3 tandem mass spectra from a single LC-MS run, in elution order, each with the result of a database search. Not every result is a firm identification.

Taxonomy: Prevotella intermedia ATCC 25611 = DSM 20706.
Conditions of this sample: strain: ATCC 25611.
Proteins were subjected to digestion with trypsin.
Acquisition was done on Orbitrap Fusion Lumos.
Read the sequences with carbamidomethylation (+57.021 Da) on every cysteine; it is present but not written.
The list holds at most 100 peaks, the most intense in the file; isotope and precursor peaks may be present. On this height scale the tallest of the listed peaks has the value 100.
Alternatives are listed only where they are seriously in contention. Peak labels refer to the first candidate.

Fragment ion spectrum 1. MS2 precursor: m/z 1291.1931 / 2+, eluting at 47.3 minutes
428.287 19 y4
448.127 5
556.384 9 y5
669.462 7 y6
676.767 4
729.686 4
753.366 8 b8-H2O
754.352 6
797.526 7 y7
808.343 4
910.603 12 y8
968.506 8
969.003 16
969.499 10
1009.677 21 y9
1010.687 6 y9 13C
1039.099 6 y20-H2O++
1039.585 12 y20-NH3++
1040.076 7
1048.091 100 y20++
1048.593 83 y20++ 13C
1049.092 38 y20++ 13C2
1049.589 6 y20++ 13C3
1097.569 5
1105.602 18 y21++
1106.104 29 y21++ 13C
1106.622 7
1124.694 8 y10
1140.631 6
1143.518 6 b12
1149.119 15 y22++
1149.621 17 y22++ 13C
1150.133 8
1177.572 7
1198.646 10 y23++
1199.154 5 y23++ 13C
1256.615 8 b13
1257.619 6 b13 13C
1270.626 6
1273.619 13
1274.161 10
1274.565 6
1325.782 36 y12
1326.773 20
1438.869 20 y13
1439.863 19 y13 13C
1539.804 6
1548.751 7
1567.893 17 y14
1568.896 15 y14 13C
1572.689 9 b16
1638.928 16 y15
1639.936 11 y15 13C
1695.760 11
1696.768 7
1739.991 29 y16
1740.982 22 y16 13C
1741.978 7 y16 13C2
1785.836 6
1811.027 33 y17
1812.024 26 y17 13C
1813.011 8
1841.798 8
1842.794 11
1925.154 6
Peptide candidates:
1. ANVSN[Deamidated]GNIATAEISNDVLQLKPLAK (confidence 98%)
Theoretical neutral mass: 2580.3759 Da
Stretches of unproven order: A1-N2, G6-I8, S14-N15, P22-K25

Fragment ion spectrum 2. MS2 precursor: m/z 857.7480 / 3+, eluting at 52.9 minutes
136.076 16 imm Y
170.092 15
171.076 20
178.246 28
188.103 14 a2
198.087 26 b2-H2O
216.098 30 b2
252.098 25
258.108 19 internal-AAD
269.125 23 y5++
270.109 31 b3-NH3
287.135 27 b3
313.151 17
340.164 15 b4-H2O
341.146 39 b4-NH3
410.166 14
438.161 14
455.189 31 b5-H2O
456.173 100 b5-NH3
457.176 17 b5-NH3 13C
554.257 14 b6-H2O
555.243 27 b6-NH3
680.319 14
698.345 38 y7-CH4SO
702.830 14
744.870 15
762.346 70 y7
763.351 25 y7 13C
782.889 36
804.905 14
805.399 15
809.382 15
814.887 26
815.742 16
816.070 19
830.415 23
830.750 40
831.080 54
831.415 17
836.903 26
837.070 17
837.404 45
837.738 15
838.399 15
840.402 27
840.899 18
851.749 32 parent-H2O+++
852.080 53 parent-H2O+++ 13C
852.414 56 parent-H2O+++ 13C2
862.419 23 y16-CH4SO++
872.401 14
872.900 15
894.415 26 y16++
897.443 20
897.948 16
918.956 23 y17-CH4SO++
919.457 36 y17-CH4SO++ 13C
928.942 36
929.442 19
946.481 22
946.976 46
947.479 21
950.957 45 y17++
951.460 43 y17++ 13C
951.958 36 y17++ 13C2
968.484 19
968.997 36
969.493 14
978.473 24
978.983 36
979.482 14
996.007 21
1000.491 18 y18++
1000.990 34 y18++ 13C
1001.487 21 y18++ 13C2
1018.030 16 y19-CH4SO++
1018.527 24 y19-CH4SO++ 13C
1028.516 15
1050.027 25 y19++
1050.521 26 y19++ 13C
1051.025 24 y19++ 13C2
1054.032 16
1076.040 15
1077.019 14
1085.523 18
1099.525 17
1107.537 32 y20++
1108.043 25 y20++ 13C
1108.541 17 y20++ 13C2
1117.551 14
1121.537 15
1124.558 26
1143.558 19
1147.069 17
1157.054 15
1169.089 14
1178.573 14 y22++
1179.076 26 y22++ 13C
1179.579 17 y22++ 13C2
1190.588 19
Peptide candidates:
1. QSAADVVLDITPTAIYLPQM[Oxidation]GGEK, carrying a calcium ion in place of two protons (+37.947 Da) at an undetermined site (confidence 40%)
2. something else (confidence 60%)

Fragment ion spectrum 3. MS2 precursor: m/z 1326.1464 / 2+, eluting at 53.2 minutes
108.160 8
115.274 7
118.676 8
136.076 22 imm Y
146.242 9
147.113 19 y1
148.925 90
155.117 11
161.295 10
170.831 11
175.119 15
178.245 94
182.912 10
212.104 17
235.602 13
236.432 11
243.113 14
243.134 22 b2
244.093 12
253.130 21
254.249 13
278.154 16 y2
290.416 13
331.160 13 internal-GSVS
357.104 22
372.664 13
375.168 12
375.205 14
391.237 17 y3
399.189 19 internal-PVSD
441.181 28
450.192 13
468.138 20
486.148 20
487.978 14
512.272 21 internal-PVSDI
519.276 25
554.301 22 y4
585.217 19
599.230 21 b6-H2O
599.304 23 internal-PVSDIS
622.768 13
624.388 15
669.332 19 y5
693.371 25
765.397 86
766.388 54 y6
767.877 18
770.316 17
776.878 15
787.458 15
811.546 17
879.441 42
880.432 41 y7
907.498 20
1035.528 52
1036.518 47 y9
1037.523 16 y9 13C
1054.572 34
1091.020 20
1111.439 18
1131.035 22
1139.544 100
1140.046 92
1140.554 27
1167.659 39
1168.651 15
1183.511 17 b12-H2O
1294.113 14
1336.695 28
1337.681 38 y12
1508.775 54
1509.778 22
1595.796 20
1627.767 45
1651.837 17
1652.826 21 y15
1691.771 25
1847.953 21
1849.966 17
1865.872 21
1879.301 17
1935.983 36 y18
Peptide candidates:
1. IEDDGSVSPVSDISTLGVNPN[Deamidated]YLMK (confidence 70%)
2. IEDDGSVSPVSDISTLGVN[Deamidated]PNYLMK (confidence 25%)